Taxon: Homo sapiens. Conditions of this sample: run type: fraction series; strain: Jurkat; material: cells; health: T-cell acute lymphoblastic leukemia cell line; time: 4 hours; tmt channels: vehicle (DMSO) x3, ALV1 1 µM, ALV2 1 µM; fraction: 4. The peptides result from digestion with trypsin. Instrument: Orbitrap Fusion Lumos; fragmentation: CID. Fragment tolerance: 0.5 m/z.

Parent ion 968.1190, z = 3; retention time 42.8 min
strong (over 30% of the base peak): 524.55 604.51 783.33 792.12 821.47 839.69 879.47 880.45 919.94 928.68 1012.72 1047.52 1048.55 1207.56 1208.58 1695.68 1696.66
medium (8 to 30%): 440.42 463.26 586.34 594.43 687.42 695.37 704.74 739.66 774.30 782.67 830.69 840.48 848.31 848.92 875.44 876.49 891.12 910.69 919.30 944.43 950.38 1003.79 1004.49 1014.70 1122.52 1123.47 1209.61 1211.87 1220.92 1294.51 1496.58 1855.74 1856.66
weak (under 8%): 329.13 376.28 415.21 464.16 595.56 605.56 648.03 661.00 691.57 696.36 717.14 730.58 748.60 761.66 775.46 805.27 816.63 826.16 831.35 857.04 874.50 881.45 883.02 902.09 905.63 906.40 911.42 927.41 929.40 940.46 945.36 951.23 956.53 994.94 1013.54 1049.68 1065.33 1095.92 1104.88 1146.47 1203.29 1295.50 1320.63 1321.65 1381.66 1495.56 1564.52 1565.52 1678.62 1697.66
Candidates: {"[+229.1629]-GGAGNTSTSC[+57.0215]GDSNSIC[+57.0215]PAPSTMSK[+229.1629]": "99%"}
Modifications: a TMT 6/10/11-plex tag on the N-terminus, carbamidomethylation on C10, carbamidomethylation on C17 and a TMT 6/10/11-plex tag on K25; Calculated monoisotopic mass: 2901.3309 Da; Mass error: +1.5 ppm; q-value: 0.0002; Protein: Ribose-5-phosphate isomerase (RPIA, P49247)
Fragment assignments: 1047.52 y8+ | 604.51 y9++ | 879.47 y6+ | 1207.56 y9+ | 1208.58 y9+ M+1 | 1048.55 y8+ M+1 | 1012.72 b19++ | 928.68 b17++ | 880.45 y6+ M+1 | 792.12 b15++ | 1695.68 b16+ | 524.55 y8++ | 440.42 y6++ | 875.44 b8+ | 774.30 b7+ | 1856.66 b17+ M+1 | 463.26 y2+ | 1855.74 b17+ | 876.49 b8+ M+1 | 695.37 y4+ | 687.42 b6+ | 1014.70 y17++ | 1122.52 b10+ | 586.34 b5+ | 919.30 b17-H2O++ | 944.43 b9-H2O+ | 891.12 y15++ | 1220.92 b23++ | 594.43 y3+ | 950.38 y7+ | 1123.47 b10+ M+1 | 848.31 b16++ | 1294.51 b12+ | 1495.56 b14+ | 661.00 y10++ | 1295.50 b12+ M+1 | 415.21 b3+ | 1320.63 y10+ | 1381.66 b13+ | 775.46 b7+ M+1 | 464.16 y2+ M+1 | 696.36 y4+ M+1 | 1321.65 y10+ M+1 | 376.28 y1+